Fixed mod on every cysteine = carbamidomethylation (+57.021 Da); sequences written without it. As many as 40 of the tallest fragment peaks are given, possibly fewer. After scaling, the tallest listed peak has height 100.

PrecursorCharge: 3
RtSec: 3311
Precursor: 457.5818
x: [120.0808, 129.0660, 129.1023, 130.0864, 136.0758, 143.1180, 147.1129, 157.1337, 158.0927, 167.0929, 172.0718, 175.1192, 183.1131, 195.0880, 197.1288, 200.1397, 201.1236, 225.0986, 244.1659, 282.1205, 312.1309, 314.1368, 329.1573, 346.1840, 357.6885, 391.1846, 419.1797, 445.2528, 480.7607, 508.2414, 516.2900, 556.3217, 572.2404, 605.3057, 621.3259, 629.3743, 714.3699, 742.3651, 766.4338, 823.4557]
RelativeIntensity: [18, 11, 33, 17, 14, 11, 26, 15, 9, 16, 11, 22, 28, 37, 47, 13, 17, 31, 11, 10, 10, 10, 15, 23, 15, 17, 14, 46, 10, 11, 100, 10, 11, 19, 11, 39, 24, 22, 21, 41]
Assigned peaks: 175.12 (y1), 346.18 (y3), 445.25 (y4), 516.29 (y5), 629.37 (y6), 766.43 (y7), 823.46 (y8), 480.76 (y9^2+), 605.31 (b6), 742.37 (b7), 158.09 (y1-NH3), 329.16 (y3-NH3), 197.13 (a2), 714.37 (a7), 167.09 (internal-HG-CO), 172.07 (internal-NG), 195.09 (internal-HG), 225.10 (internal-SH), 282.12 (internal-SHG), 419.18 (internal-SHGH)
Peptide matches: {"(-17.03)-QIVSHGHIAVNGR": "secure"}
PTMs: cyclisation to pyroglutamate on the N-terminus
Chemical formula: C59H95N21O17
Theoretical neutral mass: 1369.7215 Da
Precursor error: +1.5 ppm
Matched intensity: 64%
Backbone bonds with an ion: 8 of 12
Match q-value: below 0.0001
Source protein: Small ribosomal subunit protein uS4 (rpsD, Q8RE43)
Protein's organism: Fusobacterium nucleatum
Residues the ladder does not order: Q1-S4, N11-G12

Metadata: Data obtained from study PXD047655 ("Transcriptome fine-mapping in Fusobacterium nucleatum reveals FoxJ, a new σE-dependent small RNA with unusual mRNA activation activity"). The sample material stems from Fusobacterium nucleatum subsp. nucleatum ATCC 23726. The enzyme used for digestion was trypsin. Spectra from Orbitrap Fusion, fragmentation method HCD.